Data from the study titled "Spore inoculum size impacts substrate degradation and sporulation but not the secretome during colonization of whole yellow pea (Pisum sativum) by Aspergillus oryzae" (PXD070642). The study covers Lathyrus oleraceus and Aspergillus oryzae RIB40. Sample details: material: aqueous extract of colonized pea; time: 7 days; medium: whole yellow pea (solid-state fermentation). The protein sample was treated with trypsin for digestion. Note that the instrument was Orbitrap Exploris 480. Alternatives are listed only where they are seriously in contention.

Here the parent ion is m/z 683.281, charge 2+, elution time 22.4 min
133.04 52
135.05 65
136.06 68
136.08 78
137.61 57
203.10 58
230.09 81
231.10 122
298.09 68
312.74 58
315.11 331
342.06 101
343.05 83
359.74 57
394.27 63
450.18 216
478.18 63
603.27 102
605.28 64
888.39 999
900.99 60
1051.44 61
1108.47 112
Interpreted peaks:
- y6, 605.28
- y9, 888.39
- y10, 1051.44
- y11, 1108.47
- y12++, 603.27
- b3, 315.11
- b4, 478.18
- a1, 133.04
- a2, 230.09
- a4, 450.18
- immonium Y, 136.08
Match: C[+57.0215]PGYPADSC[+57.0215]GGPK (90%)
Mods: carbamidomethylation on C1 and carbamidomethylation on C9; Explained intensity: 72%; Cleavages seen: 5 of 12; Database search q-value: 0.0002; Protein match: DNA, SC020 (AO090020000285, Q2U4M0); Residues: 87-99; Species: Aspergillus oryzae; Precursor neutral mass: 1364.547 Da; Residues whose order the peaks leave open: P5-D7, S8-K13